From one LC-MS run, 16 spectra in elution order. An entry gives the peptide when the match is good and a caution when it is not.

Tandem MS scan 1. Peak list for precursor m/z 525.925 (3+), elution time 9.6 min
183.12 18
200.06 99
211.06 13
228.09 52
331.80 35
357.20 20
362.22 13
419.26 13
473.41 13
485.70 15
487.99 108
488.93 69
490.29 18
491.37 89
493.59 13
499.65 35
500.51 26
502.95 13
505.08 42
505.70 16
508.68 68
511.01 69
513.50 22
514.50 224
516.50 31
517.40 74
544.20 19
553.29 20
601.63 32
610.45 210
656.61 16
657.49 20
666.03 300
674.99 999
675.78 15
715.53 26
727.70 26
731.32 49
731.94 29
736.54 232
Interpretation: NLENEGKED[Carbamidomethyl]KASGK
Estimated probability: 35%
Lower-ranked matches: NLENEGK[Carbamidomethyl]EDKASGK [25%]; NLENEGKE[Carbamidomethyl]DKASGK [10%]; NLENEGKEDK[Carbamidomethyl]ASGK [5%]
The fragments leave the site open.
Peaks accounted for for the first candidate:
200.06	a2
228.09	b2
331.80	y6(2+)
487.99	y13(3+)
553.29	y10(2+)
610.45	y11(2+)
666.03	y12-H2O(2+)
674.99	y12(2+)
715.53	b13(2+)
731.32	y13(2+)

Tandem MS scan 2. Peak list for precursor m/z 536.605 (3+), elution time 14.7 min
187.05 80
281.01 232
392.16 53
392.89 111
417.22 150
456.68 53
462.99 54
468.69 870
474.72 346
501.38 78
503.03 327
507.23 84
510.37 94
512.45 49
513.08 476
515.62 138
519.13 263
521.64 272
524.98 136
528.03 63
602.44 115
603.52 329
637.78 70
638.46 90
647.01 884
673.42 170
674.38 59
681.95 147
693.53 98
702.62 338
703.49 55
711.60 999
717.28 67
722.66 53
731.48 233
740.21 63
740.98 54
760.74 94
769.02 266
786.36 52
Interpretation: ADESKFEQAK[Carbamidomethyl]GNVK
Estimated probability: 65%
Peaks accounted for:
187.05	b2
417.22	y4
468.69	b8(2+)
474.72	y12(3+)
513.08	y13(3+)
602.44	y5
603.52	y10(2+)
647.01	y11(2+)
673.42	y6
674.38	y6 M+1
681.95	b12(2+)
711.60	y12(2+)
731.48	b13(2+)
769.02	y13(2+)

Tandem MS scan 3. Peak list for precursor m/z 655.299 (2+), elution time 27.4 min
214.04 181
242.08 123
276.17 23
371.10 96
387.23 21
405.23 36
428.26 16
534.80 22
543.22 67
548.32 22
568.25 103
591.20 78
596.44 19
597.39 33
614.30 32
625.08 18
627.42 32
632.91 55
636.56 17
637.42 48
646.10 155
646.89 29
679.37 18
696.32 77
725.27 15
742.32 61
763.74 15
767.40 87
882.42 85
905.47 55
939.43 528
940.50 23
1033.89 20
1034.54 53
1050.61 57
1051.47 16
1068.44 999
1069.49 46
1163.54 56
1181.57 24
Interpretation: [Carbamidomethyl]-ALEGDAQYEEK
Estimated probability: 75%
Peaks accounted for:
214.04	a2
242.08	b2
276.17	y2
371.10	b3
387.23	y3-H2O
405.23	y3
428.26	b4
534.80	y9(2+)
543.22	b5
568.25	y4
591.20	y10(2+)
614.30	b6
646.10	p-H2O(2+)
696.32	y5
742.32	b7
767.40	y6
882.42	y7
905.47	b8
939.43	y8
940.50	y8 M+1
1034.54	b9
1050.61	y9-H2O
1068.44	y9
1069.49	y9 M+1
1181.57	y10

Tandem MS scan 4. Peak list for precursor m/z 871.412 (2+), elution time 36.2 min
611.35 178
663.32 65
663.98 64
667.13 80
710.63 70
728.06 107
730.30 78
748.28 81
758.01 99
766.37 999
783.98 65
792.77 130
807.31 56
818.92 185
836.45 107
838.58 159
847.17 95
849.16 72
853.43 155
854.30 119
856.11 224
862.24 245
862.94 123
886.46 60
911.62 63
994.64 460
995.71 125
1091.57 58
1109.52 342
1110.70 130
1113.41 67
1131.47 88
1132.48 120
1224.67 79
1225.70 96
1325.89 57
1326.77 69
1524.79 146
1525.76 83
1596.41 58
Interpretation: SAEETDN[Deamidated]GVKVTYEAK
Estimated probability: 99%
PTMs: deamidation on N7
Peaks accounted for:
611.35	y5
663.32	y12(2+)
710.63	y6
728.06	y13(2+)
730.30	b7-H2O
748.28	b7
792.77	y14(2+)
818.92	y15-H2O(2+)
838.58	y7
862.24	p-H2O(2+)
886.46	b9-H2O
994.64	y9
995.71	y9 M+1
1091.57	y10-H2O
1109.52	y10
1110.70	y10 M+1
1113.41	b11-H2O
1131.47	b11
1224.67	y11
1325.89	y12
1524.79	b14
1525.76	b14 M+1

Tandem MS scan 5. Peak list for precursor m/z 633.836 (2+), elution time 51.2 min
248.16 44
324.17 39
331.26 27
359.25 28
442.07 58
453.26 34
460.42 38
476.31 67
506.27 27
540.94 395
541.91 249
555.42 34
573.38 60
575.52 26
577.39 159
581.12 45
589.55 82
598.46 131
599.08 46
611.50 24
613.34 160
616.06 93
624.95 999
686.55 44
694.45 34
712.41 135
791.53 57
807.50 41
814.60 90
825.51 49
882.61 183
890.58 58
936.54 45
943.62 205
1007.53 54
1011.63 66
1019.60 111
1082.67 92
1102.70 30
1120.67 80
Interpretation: AN[Deamidated]HEQIIEAIK
Estimated probability: 98%
PTMs: deamidation on N2
Peaks accounted for:
324.17	b3
331.26	y3
453.26	b4
460.42	y4
540.94	y9(2+)
555.42	y5-H2O
573.38	y5
589.55	y10-H2O(2+)
598.46	y10(2+)
624.95	p-H2O(2+)
686.55	y6
694.45	b6
807.50	b7
814.60	y7
936.54	b8
943.62	y8
1007.53	b9
1102.70	b10-H2O
1120.67	b10

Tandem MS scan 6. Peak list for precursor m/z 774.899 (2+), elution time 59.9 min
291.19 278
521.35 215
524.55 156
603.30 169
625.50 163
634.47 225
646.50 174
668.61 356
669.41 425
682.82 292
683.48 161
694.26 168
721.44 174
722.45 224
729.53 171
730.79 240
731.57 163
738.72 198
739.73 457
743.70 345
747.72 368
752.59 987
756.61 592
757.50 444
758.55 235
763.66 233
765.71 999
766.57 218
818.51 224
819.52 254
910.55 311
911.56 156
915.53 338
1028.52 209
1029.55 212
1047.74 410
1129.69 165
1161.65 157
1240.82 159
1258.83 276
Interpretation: unidentified

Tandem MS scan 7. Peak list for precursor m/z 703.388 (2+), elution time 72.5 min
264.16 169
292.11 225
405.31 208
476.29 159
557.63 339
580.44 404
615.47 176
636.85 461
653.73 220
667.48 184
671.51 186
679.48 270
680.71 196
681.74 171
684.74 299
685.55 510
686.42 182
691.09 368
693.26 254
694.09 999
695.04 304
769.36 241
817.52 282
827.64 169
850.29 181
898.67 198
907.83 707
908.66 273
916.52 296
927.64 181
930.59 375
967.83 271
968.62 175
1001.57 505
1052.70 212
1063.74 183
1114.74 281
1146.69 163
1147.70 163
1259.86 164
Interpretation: [Carbamidomethyl]-SFLALDKENAIK
Estimated probability: 45%
Peaks accounted for:
264.16	a2
292.11	b2
405.31	b3
476.29	b4
694.09	p-H2O(2+)
817.52	y7
930.59	y8
1001.57	y9
1114.74	y10
1146.69	b10
1259.86	b11

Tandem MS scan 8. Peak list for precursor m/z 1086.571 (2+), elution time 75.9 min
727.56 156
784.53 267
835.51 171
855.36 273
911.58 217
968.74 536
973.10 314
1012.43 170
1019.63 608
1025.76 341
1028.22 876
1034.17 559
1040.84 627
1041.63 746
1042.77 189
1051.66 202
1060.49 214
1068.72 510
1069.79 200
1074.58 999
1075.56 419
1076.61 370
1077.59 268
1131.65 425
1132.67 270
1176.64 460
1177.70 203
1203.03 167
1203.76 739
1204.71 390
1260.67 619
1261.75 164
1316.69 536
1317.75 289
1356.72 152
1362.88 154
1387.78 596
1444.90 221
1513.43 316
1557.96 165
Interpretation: ILK[Carboxymethyl]DSGLAIEPAATMAEGAQK
Estimated probability: 35%
Peaks accounted for:
835.51	y8
1074.58	y11
1075.56	y11 M+1
1203.76	y12
1204.71	y12 M+1
1316.69	y13
1317.75	y13 M+1
1387.78	y14
1557.96	y16

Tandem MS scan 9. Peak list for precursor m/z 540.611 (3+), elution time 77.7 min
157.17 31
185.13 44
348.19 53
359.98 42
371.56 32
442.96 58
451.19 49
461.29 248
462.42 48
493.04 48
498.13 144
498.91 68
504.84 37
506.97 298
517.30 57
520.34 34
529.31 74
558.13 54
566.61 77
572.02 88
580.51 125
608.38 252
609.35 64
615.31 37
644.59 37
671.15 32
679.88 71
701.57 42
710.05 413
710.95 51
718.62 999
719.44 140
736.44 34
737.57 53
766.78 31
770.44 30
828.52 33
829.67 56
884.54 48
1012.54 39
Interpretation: ALGNHIYN[Deamidated]QFINSK
Estimated probability: 60%
Lower-ranked matches: ALGN[Deamidated]HIYNQFINSK [25%]
The fragments leave the site open.
Peaks accounted for for the first candidate:
157.17	a2
185.13	b2
348.19	y3
442.96	b8(2+)
461.29	y4
462.42	y4 M+1
498.13	b9-H2O(2+) or b9-NH3(2+)
506.97	b9(2+)
572.02	b10-NH3(2+)
580.51	b10(2+)
608.38	y5
609.35	y5 M+1
718.62	y12(2+)
736.44	y6
737.57	b13(2+)
884.54	b8
1012.54	b9

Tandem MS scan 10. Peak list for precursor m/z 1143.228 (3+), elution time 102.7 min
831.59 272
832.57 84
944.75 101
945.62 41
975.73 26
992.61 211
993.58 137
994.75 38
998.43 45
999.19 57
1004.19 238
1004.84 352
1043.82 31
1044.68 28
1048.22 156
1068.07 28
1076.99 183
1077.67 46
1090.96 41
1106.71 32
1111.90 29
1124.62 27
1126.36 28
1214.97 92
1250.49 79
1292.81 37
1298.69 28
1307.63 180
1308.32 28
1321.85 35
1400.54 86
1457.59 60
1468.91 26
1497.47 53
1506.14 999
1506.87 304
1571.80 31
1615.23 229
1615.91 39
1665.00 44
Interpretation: VVSMPNWNAFEQQSEEYKESVIPSSVTK[Carboxymethyl]R
Estimated probability: 35%
Peaks accounted for:
1004.19	y17-H2O(2+)
1004.84	y25(3+)
1048.22	y26(3+)
1068.07	y18-H2O(2+)
1076.99	y18(2+)
1214.97	y20(2+)
1307.63	y22(2+)
1400.54	y23(2+)
1497.47	y25-H2O(2+)
1506.14	y25(2+)
1571.80	y26(2+)
1615.23	y27(2+)
1665.00	y28(2+)

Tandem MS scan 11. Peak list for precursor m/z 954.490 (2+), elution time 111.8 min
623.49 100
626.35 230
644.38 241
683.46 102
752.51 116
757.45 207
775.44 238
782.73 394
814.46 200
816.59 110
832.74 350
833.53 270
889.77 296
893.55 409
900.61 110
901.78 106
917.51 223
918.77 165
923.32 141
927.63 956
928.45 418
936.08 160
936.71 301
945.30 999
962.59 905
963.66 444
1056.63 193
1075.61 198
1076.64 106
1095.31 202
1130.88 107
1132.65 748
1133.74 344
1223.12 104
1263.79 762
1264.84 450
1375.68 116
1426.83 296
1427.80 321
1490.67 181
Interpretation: EITHYMGIPIEESFLK via the M+1 peak
Estimated probability: 99%
PTMs: none
Peaks accounted for:
623.49	y5
626.35	b5-H2O
644.38	b5
752.51	y6
757.45	b6-H2O
775.44	b6
782.73	y13(2+)
814.46	b7-H2O
889.77	y15(2+)
917.51	a8
945.30	p-H2O(2+)
962.59	y8
963.66	y8 M+1
1075.61	y9
1076.64	y9 M+1
1132.65	y10
1133.74	y10 M+1
1263.79	y11
1264.84	y11 M+1
1426.83	y12
1427.80	y12 M+1

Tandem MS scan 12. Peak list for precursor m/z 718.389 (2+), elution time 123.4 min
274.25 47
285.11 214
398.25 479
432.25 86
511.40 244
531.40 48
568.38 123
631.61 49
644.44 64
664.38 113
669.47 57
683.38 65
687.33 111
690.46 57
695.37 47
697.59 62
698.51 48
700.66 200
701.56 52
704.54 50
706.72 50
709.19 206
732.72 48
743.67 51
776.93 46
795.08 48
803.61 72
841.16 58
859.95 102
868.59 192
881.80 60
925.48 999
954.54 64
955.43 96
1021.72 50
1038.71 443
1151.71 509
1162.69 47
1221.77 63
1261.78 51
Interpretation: [Carbamidomethyl]-VQLIGFGNFEVR
Estimated probability: 70%
Peaks accounted for:
274.25	y2
285.11	b2
398.25	b3
511.40	b4
568.38	b5
664.38	y5
709.19	p-H2O(2+)
868.59	y7 or b8-H2O
925.48	y8
1038.71	y9
1151.71	y10
1162.69	b10

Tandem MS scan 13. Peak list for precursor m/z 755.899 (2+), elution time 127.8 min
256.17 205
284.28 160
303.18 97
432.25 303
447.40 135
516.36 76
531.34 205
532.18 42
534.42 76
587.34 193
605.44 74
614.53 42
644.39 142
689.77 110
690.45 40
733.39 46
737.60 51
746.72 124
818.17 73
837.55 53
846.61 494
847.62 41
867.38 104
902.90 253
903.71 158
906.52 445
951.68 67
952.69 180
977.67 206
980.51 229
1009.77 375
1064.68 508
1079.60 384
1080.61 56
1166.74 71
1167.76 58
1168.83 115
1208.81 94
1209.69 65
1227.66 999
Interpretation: [Carbamidomethyl]-ILYSAFDLVEQR
Estimated probability: 70%
Peaks accounted for:
256.17	a2
284.28	b2
303.18	y2
432.25	y3
447.40	b3
516.36	b4-H2O
531.34	y4
532.18	y4 M+1
534.42	b4
587.34	b5-H2O
605.44	b5
614.53	y10(2+)
644.39	y5
746.72	p-H2O(2+)
867.38	b7
906.52	y7
977.67	y8
980.51	b8
1064.68	y9
1079.60	b9
1080.61	b9 M+1
1208.81	b10
1227.66	y10

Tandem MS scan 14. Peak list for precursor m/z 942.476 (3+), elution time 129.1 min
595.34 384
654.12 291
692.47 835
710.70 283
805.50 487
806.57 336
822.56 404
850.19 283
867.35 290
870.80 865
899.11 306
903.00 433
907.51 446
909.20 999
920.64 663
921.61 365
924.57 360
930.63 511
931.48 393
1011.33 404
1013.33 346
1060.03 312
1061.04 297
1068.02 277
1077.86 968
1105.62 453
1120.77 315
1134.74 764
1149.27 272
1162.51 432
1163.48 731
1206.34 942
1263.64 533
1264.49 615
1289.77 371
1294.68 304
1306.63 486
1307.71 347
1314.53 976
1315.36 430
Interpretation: TPTDSGLEEYAEILSNK[Carbamidomethyl]DIPFTTVK
Estimated probability: 55%
Lower-ranked matches: TPTDSGLEEYAEILSNKD[Carbamidomethyl]IPFTTVK [15%]
The fragments leave the site open.
Peaks accounted for for the first candidate:
595.34	y5
654.12	y11(2+)
692.47	y6
710.70	y12(2+)
805.50	y7
867.35	y15(2+)
920.64	y8
921.61	y8 M+1
1011.33	b18(2+)
1013.33	y17(2+)
1077.86	y18(2+)
1105.62	y9
1162.51	y20(2+)
1206.34	y21(2+)
1263.64	y22(2+)
1306.63	y11
1307.71	y11 M+1
1314.53	y23(2+)

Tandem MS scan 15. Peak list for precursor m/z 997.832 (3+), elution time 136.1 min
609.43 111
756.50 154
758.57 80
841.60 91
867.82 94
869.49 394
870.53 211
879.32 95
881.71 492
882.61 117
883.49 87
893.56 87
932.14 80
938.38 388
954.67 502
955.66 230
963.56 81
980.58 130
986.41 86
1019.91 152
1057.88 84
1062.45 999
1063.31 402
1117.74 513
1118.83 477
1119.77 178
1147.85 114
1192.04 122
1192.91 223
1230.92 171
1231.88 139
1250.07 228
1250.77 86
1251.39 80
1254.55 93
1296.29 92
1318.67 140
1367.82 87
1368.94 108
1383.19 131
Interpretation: [Carbamidomethyl]-GIEHDFIPGYYQFHIYPVFPIPER
Estimated probability: 15%
Lower-ranked matches: GIEH[Carbamidomethyl]DFIPGYYQFHIYPVFPIPER [15%]
The fragments leave the site open.
Peaks accounted for for the first candidate:
609.43	b5
756.50	b6
758.57	y6
869.49	b7
870.53	b7 M+1
879.32	y21(3+)
881.71	b14(2+)
938.38	b15(2+)
954.67	y8
955.66	y8 M+1
1019.91	b16(2+)
1062.45	y17(2+)
1117.74	y9
1230.92	y10 or b20-H2O(2+)
1250.07	y20(2+)
1296.29	b21(2+)
1367.82	y11

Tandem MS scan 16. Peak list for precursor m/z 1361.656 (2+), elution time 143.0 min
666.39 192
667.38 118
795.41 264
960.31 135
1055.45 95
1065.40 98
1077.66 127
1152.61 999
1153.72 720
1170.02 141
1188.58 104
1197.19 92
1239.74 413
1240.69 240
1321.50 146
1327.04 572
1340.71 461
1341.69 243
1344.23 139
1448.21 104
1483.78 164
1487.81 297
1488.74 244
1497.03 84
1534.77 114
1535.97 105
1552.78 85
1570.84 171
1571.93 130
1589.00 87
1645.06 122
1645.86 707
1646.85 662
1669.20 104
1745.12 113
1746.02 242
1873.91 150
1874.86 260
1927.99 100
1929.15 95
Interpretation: TALVEN[Deamidated]GYEVGTFTSPFIETFNER
Estimated probability: 75%
Peaks accounted for:
666.39	y5
795.41	y6
1055.45	y8
1077.66	b10
1152.61	y9
1153.72	y9 M+1
1239.74	y10
1240.69	y10 M+1
1340.71	y11
1341.69	y11 M+1
1483.78	b14
1487.81	y12
1488.74	y12 M+1
1552.78	b15-H2O
1570.84	b15
1571.93	b15 M+1
1589.00	y13
1645.86	y14
1646.85	y14 M+1
1745.12	y15
1873.91	y16
1927.99	b18
1929.15	b18 M+1

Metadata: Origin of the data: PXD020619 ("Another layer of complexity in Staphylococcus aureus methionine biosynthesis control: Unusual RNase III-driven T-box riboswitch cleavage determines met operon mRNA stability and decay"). The sample is from Staphylococcus aureus subsp. aureus str. Newman. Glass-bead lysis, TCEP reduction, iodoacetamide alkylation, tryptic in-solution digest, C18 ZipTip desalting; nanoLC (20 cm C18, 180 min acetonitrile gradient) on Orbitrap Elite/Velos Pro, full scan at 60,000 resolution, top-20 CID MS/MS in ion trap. Sample conditions: strain: Newman; material: cells; medium: chemically defined medium without methionine; treatment: methionine addition after methionine deprivation; dose: 10 mM methionine; time: 240 min after methionine addition; method: Orbitrap Elite, label-free. The proteins had been digested by trypsin. Precursor fragmentation: CID. Fragments were measured at unit resolution, so match them within 0.5 m/z.